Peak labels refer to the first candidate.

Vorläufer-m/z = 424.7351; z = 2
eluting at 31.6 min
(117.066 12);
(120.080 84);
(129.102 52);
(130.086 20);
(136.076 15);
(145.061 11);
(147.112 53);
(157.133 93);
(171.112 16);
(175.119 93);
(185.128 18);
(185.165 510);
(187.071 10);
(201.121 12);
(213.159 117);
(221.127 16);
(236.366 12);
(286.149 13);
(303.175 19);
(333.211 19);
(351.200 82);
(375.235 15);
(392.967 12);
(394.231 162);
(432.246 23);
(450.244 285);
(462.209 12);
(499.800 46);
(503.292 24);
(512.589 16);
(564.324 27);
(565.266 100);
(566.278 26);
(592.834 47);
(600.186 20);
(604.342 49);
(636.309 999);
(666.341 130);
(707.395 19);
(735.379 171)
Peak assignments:
Imm-F	120.080
int(VA)	171.112
y1	175.119
a2	185.165
int(AD)	187.071
b2	213.159
y2-17	286.149
y2	303.175
y3	450.244
y4	565.266
y5	636.309
y6	735.379
Putative peptide: LVADFQR (99%)
Modifications: none
Molecular formula: C38H61N11O11
Precursor mass error: +0.5 ppm
Bond coverage: 6 of 6
Measured neutral mass: 847.456 Da

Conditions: The sample material stems from Homo sapiens. Protease for the digest: trypsin. Fragmentation used: HCD.